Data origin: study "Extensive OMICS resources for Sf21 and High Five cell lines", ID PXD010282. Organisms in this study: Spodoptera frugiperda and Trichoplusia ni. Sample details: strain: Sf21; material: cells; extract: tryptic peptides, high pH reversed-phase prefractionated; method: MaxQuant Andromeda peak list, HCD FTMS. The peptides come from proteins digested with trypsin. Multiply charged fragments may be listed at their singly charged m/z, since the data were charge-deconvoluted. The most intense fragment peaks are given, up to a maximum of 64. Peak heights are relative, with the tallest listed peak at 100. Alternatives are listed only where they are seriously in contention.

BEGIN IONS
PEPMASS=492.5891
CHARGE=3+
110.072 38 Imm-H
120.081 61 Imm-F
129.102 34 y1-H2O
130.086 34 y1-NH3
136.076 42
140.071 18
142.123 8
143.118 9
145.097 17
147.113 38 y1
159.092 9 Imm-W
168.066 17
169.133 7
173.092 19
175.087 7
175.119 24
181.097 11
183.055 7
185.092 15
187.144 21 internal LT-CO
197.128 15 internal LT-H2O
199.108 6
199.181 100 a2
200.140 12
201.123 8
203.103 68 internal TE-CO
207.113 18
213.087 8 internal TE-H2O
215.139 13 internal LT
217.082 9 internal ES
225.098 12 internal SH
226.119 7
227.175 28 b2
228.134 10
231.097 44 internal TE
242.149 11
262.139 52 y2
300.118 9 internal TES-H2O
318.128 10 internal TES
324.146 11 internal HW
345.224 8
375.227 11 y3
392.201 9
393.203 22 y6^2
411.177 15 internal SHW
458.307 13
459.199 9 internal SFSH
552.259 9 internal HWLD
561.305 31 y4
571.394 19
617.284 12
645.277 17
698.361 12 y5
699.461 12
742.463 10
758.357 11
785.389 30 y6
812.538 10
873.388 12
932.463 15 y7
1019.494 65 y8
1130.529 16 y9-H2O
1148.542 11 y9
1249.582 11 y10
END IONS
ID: ILTESFSHWLDK 99%
Precursor error: -0.1 ppm
Bonds covered: 10 of 11
Protein: Cysteine-rich with EGF-like domain protein 2 (LOC126911459, A0A9R0DVU5)
Residues: 44-55
Organism: Spodoptera frugiperda
Precursor neutral mass: 1474.745 Da
Order not shown by the fragments: none